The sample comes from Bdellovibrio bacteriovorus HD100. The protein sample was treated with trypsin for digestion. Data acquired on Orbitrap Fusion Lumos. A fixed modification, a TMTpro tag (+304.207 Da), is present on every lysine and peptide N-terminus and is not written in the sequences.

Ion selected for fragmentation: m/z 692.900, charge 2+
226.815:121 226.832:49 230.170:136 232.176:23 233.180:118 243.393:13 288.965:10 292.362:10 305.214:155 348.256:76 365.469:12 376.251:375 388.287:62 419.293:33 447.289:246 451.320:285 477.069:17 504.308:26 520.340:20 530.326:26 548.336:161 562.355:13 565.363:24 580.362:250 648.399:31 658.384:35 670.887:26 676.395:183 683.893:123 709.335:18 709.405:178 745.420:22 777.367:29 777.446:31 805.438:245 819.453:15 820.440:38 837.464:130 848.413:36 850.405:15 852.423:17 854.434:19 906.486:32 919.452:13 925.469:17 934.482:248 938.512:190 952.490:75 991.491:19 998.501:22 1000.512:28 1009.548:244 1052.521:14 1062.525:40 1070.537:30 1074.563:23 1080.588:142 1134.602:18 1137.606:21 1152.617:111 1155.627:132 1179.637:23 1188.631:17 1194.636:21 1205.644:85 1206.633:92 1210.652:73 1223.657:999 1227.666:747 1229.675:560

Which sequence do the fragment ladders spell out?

Precursor m/z 692.900 at 2+ works out to 1383.785 Da neutral mass.

y series, read from the C-terminus, beginning at water plus a proton (19.018):
y1 451.320: +432.302 = K(+304.21)
y2 580.362: +129.042 = E
y3 709.405: +129.043 = E
y4 837.464: +128.059 = Q
y5 938.512: +101.048 = T
y6 1009.548: +71.036 = A
Taking the last y ion from MH+ leaves 375.24 = A with the terminal +304.21

Stepping through the b ions from the N-terminus, beginning from a proton (1.007):
b1 376.251: +375.244 = A with the terminal +304.21
b2 447.289: +71.038 = A
b3 548.336: +101.047 = T
b4 676.395: +128.059 = Q
b5 805.438: +129.043 = E
b6 934.482: +129.044 = E
Between the last b ion and the whole peptide (MH+ - H2O): 432.30 = K(+304.21)

It matches AATQEEK, which is 1383.785 Da by calculation.

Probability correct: 99%
Peak assignments:
intact tag 305.21
a1+ 348.26
b1+ 376.25
a2+ 419.29
b2+ 447.29
y1+ 451.32
a3+ 520.34
b3-H2O+ 530.33
b3+ 548.34
y2-H2O+ 562.36
y2+ 580.36
a4+ 648.40
b4-H2O+ 658.38
b4+ 676.40
precursor-H2O++ 683.89
y3+ 709.41
a5+ 777.45
b5+ 805.44
y4-H2O+ 819.45
y4-NH3+ 820.44
y4+ 837.46
a6+ 906.49
b6+ 934.48
y5+ 938.51
y6+ 1009.55